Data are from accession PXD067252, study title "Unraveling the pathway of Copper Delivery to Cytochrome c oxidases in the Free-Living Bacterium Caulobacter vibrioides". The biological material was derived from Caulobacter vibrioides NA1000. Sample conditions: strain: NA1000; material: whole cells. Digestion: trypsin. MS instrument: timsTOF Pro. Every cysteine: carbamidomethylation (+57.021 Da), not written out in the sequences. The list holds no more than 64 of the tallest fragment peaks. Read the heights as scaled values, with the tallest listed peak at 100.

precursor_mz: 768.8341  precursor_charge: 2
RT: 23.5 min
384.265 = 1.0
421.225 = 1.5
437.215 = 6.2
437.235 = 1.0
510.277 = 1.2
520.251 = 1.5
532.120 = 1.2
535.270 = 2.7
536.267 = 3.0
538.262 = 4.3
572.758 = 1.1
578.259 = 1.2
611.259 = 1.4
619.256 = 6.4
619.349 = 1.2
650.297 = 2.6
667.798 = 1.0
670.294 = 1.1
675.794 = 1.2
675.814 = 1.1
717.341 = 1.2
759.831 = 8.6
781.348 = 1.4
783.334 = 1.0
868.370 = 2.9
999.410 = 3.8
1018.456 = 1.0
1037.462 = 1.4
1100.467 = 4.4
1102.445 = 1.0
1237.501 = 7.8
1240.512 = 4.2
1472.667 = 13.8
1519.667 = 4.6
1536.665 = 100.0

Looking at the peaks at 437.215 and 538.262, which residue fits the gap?
The residue mass of threonine (T) is 101.048, which matches the gap of 101.047.

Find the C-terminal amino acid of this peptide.
R = arginine.

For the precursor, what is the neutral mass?
Take the m/z, subtract 1.00728, multiply what remains by 2, and you get 1535.654 Da.

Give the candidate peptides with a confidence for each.
GEIHTMSMDGGVM[Oxidation]R
Probability correct: 99%
Other contenders: none found

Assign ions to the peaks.
- 421.225: y3+
- 437.215: b4+
- 520.251: b5-H2O+
- 535.270: y5+
- 538.262: b5+
- 619.256: y11++
- 650.297: y6+
- 675.794: y12++
- 717.341: y7-CH4SO+
- 759.831: precursor-H2O++
- 781.348: y7+
- 868.370: y8+
- 999.410: y9+
- 1100.467: y10+
- 1237.501: y11+
- 1536.665: precursor+

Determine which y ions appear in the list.
y3, y5, y6, y7, y8, y9, y10, y11 and y12.